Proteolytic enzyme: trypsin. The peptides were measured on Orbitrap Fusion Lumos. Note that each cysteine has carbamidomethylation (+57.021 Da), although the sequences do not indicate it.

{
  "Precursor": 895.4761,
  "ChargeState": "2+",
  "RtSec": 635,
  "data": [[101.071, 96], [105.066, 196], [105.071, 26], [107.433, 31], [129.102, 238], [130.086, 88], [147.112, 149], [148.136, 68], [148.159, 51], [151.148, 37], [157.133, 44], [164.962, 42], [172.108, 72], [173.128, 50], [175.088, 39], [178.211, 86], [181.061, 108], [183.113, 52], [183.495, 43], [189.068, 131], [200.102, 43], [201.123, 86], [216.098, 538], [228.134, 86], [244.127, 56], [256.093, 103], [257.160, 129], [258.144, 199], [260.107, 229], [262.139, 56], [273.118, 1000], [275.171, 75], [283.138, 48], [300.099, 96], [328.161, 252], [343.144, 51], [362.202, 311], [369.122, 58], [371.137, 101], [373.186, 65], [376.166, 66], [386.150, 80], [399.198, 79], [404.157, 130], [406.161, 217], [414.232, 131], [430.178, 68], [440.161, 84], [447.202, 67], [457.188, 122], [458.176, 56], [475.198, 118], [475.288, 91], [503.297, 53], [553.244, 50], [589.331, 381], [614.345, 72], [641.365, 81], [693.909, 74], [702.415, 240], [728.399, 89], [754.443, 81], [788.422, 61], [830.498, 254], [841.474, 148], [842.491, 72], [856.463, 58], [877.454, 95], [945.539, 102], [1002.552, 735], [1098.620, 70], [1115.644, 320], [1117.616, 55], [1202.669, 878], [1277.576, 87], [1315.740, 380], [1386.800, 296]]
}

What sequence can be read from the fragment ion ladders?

In neutral form, the 2+ precursor at m/z 895.4761 has a mass of 1788.938 Da.

Start at 19.018 (water plus a proton) and follow the y series from the C-terminus:
y1 147.112: +128.094 = K
y2 275.171: +128.059 = Q
y3 362.202: +87.031 = S
y4 475.288: +113.086 = L/I
y5 589.331: +114.043 = N
y6 702.415: +113.084 = L/I
y7 830.498: +128.083 = K
y8 945.539: +115.041 = D
y9 1002.552: +57.013 = G
y10 1115.644: +113.092 = L/I
y11 1202.669: +87.025 = S
y12 1315.740: +113.071 = L/I
From the final y ion to the full peptide (MH+): 474.20 = residues not identified by this step

b-ion series, N-terminus onward, starting at 1.007 (a proton):
b2 216.098: +215.091 = tentatively N + T, or Q + S, order unknown
b3 273.118: +57.020 = G
b4 404.157: +131.039 = M
b5 475.198: +71.041 = A

The steps fix <gap 215.091>GMALSLGDKLNLSQK, where a mass stands for residues that they leave open. L = Leu or Ile.

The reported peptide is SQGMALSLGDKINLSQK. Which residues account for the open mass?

SQ weighs 215.091, for the gap of 215.091.
Peptide mass: 1788.940 Da (calculated).

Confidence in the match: very strong, 99%
Matched peaks:
- Imm-Q, 101.071
- y1-H2O, 129.102
- y1-NH3, 130.086
- y1, 147.112
- int. LS-CO, 173.128
- int. LS-H2O, 183.113
- int. GM, 189.068
- int. LS, 201.123
- b2, 216.098
- int. IN, 228.134
- int. DK, 244.127
- b3-NH3, 256.093
- y2-H2O, 257.160
- y2-NH3, 258.144
- int. GMA, 260.107
- b3, 273.118
- y2, 275.171
- y3, 362.202
- a4, 376.166
- b4-H2O, 386.150
- b4, 404.157
- int. LGDK, 414.232
- a5, 447.202
- b5-H2O, 457.188
- b5-NH3, 458.176
- b5, 475.198
- y4, 475.288
- y5, 589.331
- y13++, 693.909
- y6, 702.415
- y7, 830.498
- y8, 945.539
- y9, 1002.552
- y10-NH3, 1098.620
- y10, 1115.644
- y11, 1202.669
- y12, 1315.740
- y13, 1386.800